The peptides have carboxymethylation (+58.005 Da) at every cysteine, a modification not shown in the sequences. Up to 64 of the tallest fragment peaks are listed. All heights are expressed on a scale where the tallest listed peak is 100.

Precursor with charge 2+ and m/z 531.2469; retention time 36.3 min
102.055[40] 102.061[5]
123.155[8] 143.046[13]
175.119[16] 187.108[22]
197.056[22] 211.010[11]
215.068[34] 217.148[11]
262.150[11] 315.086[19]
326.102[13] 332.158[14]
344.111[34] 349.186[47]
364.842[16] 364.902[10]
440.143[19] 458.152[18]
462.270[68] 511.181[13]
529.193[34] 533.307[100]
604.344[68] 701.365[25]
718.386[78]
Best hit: [Formyl]-DAENAALSSR, probability 0.90
Modifications: formylation on the N-terminus | Mass error: +0.7 ppm | Matched intensity: 85% | Bond coverage: 8 of 9 | Species: Mytilus edulis | Neutral mass: 1060.479 Da | Residues the ladder does not order: D1-A2
Ion assignments:
  175.12 y1
  262.15 y2
  349.19 y3
  462.27 y4
  533.31 y5
  604.34 y6
  718.39 y7
  215.07 b2
  344.11 b3
  458.15 b4
  529.19 b5
  332.16 y3-NH3
  701.37 y7-NH3
  197.06 b2-H2O
  326.10 b3-H2O
  440.14 b4-H2O
  511.18 b5-H2O
  102.06 E immonium

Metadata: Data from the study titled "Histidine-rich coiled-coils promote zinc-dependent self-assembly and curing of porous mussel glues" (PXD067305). The biological material was derived from Mytilus edulis. Enzyme used for proteolysis: trypsin. Recorded on Orbitrap Fusion.